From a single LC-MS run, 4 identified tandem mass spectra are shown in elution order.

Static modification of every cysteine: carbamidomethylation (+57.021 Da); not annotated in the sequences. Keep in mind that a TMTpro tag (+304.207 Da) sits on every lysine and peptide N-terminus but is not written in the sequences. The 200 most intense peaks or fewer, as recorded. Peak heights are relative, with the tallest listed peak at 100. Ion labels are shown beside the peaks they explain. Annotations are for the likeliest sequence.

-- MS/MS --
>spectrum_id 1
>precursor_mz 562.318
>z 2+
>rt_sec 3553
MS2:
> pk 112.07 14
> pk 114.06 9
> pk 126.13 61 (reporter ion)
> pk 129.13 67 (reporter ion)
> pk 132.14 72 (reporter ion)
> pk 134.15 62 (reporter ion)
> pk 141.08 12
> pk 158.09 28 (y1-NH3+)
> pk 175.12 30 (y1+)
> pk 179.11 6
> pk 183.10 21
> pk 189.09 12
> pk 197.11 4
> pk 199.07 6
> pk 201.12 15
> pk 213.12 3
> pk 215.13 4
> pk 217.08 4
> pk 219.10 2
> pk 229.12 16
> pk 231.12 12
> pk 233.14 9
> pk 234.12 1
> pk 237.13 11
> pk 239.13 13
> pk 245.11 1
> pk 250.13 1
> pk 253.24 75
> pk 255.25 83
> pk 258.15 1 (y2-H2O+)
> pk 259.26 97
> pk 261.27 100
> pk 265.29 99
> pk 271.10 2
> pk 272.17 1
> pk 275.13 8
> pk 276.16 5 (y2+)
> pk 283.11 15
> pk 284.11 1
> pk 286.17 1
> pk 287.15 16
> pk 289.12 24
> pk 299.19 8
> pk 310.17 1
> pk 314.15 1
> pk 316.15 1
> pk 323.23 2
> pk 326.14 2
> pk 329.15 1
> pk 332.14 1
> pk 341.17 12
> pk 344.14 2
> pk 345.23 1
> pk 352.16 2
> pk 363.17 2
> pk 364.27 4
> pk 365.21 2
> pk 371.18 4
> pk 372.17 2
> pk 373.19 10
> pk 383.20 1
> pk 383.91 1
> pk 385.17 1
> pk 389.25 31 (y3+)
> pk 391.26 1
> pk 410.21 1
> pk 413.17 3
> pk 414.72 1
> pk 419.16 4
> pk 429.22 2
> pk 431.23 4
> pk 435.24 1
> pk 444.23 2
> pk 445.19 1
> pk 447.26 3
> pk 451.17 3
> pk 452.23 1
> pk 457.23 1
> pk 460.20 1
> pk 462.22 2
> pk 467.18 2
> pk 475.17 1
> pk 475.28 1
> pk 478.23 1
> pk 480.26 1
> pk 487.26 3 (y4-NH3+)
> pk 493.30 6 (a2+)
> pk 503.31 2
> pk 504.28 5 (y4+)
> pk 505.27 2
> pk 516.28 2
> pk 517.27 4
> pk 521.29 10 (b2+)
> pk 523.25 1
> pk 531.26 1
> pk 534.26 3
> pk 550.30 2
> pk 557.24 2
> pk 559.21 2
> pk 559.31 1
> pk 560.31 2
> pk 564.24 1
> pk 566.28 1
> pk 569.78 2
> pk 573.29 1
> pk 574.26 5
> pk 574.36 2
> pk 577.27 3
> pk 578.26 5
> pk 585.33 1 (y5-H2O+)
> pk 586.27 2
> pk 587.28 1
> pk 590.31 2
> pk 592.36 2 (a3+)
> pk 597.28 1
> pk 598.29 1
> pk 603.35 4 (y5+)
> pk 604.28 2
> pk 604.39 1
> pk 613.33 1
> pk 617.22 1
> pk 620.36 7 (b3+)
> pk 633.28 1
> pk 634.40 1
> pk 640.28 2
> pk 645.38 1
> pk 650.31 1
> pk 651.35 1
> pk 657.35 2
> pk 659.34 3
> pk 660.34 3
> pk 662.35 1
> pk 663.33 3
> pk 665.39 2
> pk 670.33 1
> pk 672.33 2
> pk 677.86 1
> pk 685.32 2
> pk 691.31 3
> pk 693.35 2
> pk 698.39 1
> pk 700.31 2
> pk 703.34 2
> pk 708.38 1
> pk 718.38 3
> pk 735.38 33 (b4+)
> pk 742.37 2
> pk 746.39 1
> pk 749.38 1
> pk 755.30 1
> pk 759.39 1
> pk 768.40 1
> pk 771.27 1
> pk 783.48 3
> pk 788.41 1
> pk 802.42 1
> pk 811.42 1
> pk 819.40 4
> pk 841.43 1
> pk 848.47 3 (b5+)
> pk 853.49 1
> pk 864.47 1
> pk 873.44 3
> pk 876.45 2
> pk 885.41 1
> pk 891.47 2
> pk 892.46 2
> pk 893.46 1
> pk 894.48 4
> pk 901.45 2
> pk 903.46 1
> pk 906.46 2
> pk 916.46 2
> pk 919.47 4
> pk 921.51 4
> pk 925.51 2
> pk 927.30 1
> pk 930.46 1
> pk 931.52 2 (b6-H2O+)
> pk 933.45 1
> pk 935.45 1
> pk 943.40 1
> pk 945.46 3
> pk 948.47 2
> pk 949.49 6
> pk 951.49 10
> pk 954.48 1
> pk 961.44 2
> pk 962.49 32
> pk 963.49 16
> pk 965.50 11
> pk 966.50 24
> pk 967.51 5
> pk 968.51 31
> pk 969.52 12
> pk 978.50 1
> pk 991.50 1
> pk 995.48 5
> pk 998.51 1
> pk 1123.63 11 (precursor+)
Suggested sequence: SEVDLTR
Chance of being right: 90%
PTMs: only the fixed ones; Precursor neutral mass: 1122.621 Da

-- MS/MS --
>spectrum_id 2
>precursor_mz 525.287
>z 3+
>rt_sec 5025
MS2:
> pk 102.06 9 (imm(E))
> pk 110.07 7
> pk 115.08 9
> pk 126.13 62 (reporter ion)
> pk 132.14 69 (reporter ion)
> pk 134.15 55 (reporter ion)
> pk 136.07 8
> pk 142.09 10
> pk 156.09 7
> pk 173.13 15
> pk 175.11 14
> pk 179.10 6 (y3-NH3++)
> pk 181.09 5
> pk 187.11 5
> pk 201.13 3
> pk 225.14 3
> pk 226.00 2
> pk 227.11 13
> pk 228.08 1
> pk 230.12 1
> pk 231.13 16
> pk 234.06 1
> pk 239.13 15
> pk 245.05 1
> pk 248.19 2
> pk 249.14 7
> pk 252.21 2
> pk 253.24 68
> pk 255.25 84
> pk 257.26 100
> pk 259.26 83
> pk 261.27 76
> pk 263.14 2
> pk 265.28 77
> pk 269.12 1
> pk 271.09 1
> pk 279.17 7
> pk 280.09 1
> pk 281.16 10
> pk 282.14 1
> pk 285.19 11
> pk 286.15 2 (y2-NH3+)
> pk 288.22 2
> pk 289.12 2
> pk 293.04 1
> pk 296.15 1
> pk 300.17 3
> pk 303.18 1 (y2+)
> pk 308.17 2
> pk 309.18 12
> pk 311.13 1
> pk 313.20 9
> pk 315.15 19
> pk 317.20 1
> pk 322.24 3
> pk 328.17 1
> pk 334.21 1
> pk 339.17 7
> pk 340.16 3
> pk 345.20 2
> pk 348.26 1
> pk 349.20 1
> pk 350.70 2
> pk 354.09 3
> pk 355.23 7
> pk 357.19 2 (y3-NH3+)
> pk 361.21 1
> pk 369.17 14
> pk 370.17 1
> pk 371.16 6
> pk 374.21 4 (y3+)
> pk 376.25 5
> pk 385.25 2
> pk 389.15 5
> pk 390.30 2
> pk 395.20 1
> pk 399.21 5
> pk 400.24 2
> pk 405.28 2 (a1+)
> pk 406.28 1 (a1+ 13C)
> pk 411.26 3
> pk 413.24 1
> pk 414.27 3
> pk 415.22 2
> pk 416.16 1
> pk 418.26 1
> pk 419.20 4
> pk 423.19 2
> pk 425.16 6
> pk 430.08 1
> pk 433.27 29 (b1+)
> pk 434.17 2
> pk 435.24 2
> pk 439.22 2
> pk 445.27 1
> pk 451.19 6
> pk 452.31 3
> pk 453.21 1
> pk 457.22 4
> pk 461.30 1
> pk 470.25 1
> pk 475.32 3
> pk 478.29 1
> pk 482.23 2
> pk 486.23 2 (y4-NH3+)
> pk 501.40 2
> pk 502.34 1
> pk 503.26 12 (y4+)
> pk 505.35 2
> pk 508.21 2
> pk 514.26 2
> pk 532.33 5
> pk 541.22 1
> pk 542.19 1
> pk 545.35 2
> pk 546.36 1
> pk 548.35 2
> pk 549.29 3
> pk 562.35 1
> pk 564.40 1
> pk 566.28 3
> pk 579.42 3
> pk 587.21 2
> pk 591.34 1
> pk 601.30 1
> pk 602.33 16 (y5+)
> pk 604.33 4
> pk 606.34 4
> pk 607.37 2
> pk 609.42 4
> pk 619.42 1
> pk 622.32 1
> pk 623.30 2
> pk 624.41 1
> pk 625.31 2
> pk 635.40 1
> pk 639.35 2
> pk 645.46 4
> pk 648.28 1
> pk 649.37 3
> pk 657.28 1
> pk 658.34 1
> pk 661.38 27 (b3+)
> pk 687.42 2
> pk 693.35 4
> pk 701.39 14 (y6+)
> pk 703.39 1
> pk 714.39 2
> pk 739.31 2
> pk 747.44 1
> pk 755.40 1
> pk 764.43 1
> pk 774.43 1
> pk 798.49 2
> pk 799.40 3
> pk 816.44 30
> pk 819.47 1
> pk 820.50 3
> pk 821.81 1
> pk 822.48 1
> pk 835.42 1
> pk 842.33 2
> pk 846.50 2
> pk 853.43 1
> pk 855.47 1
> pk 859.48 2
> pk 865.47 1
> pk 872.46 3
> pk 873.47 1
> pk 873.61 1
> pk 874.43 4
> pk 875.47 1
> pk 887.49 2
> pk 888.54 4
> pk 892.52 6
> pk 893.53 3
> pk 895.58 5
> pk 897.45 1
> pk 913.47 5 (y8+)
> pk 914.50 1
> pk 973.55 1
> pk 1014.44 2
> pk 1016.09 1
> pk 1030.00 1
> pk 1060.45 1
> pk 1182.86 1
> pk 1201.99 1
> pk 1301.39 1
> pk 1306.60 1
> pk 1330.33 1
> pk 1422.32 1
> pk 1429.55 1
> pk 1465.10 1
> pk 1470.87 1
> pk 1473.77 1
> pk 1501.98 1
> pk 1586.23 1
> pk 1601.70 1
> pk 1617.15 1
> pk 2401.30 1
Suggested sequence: QLDPDVVEAQR
Chance of being right: 90%
PTMs: only the fixed ones; Precursor neutral mass: 1572.839 Da

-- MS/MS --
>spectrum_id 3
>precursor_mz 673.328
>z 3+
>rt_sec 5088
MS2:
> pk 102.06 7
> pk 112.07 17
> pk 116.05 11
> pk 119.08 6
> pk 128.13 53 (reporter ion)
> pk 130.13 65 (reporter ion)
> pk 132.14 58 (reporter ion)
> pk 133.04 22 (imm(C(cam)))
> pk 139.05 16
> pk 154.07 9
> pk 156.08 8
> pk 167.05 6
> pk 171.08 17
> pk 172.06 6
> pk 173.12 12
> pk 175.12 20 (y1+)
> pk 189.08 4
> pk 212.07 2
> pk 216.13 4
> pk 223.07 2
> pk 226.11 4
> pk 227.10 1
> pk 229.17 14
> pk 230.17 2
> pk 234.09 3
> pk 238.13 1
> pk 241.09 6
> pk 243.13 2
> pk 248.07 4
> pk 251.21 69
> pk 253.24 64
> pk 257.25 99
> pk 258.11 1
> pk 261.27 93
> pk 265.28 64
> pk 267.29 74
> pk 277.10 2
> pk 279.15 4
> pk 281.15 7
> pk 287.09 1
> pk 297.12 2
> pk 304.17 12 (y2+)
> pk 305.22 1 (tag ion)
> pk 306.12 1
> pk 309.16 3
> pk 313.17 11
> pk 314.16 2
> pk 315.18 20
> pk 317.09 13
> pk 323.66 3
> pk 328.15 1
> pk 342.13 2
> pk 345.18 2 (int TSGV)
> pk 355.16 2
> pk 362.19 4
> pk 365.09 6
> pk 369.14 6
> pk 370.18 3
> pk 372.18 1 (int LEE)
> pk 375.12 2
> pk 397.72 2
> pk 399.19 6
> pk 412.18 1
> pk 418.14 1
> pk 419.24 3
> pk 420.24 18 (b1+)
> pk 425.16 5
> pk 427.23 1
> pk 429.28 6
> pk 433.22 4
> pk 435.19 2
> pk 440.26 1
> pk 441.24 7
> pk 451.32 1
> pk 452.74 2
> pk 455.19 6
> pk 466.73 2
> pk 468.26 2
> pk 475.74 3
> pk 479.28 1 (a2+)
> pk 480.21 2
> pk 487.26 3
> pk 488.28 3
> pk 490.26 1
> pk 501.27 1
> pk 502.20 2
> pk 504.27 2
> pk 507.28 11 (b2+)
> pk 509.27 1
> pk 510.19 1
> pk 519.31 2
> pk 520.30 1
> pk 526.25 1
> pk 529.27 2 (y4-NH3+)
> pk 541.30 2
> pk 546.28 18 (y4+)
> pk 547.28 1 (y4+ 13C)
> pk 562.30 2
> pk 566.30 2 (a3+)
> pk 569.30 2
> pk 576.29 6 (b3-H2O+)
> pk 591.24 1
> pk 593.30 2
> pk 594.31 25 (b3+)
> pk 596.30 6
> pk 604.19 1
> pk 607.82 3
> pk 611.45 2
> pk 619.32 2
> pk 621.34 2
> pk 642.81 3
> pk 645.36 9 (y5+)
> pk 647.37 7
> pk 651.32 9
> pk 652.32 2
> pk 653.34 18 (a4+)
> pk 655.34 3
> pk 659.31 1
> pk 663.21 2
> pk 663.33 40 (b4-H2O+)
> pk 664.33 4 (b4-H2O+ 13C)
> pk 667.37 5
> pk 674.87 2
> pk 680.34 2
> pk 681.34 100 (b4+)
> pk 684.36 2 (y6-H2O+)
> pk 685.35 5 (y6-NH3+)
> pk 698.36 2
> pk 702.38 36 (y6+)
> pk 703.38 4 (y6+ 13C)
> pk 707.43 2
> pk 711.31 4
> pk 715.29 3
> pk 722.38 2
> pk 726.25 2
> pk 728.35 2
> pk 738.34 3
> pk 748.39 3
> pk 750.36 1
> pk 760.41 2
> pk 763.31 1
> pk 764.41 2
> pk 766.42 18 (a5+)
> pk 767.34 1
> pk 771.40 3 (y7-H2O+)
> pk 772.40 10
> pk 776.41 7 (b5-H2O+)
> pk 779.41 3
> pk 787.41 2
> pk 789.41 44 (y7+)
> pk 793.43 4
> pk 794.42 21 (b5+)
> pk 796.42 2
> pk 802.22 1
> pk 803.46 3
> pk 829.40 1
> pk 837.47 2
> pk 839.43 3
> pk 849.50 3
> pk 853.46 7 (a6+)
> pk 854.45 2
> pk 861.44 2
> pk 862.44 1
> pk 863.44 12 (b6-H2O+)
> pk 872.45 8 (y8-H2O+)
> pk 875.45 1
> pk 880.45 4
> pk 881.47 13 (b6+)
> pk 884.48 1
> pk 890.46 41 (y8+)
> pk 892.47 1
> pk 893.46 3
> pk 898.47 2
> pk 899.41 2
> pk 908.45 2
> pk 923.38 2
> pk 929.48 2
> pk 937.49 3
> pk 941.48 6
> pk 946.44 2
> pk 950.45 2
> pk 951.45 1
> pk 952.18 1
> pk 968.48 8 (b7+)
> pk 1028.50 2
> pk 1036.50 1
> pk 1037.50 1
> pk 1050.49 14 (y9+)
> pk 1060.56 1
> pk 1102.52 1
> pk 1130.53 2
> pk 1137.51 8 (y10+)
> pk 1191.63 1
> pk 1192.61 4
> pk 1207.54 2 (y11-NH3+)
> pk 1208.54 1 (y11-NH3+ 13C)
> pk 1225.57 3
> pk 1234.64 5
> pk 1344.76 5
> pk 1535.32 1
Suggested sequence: DSSSLSSCTSGVLEER
Chance of being right: 99%
PTMs: only the fixed ones; Precursor neutral mass: 2016.962 Da

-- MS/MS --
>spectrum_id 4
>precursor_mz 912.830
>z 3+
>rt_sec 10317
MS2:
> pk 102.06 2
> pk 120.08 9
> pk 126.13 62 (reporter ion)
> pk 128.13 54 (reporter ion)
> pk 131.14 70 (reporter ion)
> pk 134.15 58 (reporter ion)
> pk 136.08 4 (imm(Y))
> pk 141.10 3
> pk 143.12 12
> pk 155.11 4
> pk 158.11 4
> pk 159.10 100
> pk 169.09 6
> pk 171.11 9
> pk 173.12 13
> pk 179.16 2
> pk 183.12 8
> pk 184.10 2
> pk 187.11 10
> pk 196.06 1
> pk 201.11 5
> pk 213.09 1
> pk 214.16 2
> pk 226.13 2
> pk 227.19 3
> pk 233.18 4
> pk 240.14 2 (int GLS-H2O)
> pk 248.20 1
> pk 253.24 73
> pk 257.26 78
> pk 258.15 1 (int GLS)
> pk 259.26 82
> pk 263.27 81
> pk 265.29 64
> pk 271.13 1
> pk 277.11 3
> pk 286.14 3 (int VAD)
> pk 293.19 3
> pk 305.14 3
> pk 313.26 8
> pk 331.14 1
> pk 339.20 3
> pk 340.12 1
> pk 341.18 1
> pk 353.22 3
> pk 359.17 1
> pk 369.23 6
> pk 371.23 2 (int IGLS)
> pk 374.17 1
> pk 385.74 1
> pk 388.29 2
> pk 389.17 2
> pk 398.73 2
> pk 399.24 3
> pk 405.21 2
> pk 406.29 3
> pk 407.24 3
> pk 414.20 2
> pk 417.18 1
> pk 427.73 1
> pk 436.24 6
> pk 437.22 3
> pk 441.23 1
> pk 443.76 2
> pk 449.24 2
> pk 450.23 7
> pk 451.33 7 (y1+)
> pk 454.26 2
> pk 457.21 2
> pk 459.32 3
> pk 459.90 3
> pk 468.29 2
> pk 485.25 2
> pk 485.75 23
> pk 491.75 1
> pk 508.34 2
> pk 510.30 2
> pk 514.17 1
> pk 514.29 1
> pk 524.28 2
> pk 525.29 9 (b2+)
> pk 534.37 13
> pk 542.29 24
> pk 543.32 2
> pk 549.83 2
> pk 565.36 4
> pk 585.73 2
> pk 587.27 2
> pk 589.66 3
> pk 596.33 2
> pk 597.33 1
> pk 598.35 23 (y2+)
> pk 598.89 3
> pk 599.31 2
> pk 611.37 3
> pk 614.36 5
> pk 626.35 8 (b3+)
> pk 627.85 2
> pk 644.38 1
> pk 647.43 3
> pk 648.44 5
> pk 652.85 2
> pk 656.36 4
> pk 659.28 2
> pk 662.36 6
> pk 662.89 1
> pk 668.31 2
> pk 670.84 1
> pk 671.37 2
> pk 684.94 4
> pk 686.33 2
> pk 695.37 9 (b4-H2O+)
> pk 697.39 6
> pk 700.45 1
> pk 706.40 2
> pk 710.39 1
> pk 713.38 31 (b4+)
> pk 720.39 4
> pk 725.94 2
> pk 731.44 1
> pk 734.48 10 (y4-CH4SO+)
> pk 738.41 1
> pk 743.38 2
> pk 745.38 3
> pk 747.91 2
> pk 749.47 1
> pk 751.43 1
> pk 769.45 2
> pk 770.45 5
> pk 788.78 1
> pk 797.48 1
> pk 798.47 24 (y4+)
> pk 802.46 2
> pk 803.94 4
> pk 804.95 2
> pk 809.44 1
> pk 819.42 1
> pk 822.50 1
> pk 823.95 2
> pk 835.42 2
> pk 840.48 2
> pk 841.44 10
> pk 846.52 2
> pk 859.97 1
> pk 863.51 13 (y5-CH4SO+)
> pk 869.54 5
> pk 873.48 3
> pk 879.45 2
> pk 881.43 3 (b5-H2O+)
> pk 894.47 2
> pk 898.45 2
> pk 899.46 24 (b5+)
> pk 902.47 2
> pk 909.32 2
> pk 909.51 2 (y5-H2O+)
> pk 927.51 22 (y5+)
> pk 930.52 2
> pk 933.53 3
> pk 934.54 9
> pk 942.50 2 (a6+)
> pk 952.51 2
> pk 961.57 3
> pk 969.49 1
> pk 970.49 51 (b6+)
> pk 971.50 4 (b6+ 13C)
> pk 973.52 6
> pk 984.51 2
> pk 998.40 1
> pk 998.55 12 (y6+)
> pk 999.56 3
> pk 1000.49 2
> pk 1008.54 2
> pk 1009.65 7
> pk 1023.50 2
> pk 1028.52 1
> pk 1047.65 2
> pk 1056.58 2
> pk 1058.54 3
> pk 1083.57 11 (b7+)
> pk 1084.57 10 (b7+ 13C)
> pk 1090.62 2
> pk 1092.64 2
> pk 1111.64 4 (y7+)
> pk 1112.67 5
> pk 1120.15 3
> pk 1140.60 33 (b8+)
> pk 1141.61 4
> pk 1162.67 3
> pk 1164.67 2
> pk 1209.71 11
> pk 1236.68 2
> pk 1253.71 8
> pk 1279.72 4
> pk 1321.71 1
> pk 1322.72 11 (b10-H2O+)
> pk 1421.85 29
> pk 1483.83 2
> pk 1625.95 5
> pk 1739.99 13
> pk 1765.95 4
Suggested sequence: GYTSWAIGLSVADLAESIM(+15.99)K
Chance of being right: 99%
PTMs: oxidation on M19; Precursor neutral mass: 2735.468 Da

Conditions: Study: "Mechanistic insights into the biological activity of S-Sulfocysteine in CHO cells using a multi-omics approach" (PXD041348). Taxonomy: Cricetulus griseus. Experimental condition: run type: fraction series; strain: CHO-K1 GS; material: cells; extract: tryptic peptides, high pH reversed-phase fraction; fraction: fraction 1. Digested with trypsin. Source instrument: timsTOF Pro.